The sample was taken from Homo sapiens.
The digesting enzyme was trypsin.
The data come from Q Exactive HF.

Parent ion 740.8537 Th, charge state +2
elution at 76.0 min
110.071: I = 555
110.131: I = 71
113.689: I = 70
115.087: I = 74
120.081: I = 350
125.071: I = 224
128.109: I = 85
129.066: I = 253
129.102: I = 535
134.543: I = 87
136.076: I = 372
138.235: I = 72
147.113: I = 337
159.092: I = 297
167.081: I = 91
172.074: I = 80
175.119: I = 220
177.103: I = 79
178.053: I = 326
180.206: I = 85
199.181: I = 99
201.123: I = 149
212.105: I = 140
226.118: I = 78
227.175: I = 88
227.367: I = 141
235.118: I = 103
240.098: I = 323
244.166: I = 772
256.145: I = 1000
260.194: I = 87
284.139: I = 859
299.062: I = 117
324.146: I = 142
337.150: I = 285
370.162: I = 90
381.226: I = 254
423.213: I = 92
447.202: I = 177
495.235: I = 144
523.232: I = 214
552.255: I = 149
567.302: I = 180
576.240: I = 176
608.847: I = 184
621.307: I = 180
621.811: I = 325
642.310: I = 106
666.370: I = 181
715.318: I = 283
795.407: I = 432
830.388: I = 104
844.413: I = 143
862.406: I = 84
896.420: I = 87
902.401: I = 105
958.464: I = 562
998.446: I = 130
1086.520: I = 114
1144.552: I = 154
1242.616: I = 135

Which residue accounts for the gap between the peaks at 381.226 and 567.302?
The interval measures 186.076 and matches tryptophan (W), residue mass 186.079.

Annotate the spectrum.
y1 = 147.11, y2 = 244.17, y3 = 381.23, y4 = 567.30, y5 = 666.37, y6 = 795.41, y7 = 958.46, y8 = 1144.55, y9²⁺ = 621.31, b2 = 240.10, b3 = 337.15, b4 = 523.23, y1-H2O = 129.10, a2 = 212.11, a4 = 495.24, internal-VWH = 423.21, internal-PWY = 447.20, internal-EVWH = 552.26, internal-PWYE = 576.24, immonium H = 110.07, immonium Y = 136.08, immonium W = 159.09

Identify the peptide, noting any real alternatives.
(pyro)-QQPWYEVWHPK (99%)

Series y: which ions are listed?
y1, y2, y3, y4, y5, y6, y7, y8 and y9.

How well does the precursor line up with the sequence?
Against the calculated m/z of 740.8540, the error is -0.5 ppm.

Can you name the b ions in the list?
b2, b3 and b4.